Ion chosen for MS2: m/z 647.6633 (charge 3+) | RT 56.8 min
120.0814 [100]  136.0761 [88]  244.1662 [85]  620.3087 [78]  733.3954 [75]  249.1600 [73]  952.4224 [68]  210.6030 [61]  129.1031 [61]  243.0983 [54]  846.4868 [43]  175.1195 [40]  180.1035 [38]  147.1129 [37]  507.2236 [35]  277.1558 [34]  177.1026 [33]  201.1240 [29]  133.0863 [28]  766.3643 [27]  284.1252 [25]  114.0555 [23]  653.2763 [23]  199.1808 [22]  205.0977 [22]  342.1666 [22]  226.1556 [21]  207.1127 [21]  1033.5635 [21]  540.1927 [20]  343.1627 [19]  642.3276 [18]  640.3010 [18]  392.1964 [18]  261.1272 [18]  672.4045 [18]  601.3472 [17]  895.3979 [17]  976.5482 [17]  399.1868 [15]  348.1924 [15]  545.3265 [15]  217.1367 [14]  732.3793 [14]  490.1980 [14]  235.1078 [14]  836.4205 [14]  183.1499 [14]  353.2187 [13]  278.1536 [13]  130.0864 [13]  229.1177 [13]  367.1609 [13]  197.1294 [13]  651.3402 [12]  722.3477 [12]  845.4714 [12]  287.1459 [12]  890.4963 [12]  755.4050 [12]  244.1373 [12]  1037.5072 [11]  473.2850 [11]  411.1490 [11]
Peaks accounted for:
y1+ +K 147.1129
y2+ +M 278.1536
y3+ +N 392.1964
y4+ +D 507.2236
y5+ +L 620.3087
y6+ +L 733.3954
y12++ 651.3402
b2+ +LY 277.1558
b3+ +A 348.1924
b5+ +YE 640.3010
y1-H2O+ 129.1031
y1-NH3+ 130.0864
y2-NH3+ 261.1272
y4-NH3+ 490.1980
a2+ 249.1600
int. PAD 284.1252
int. LDN 343.1627
imm(Y) 136.0761
Proposed sequence: LYAYEPADTALLLDNMK - 99%
Formula: C88H137N19O28S; Calculated monoisotopic mass: 1939.9601 Da; Mass error: +4.1 ppm; Share of listed intensity explained: 36%; Bonds covered: 9 of 16; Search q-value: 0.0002; Species: Homo sapiens; Measured neutral mass: 1939.968 Da

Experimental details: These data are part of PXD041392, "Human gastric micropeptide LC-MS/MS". Sample source (organism): Homo sapiens. The peptides result from digestion with trypsin. Acquisition instrument: Orbitrap Fusion Lumos.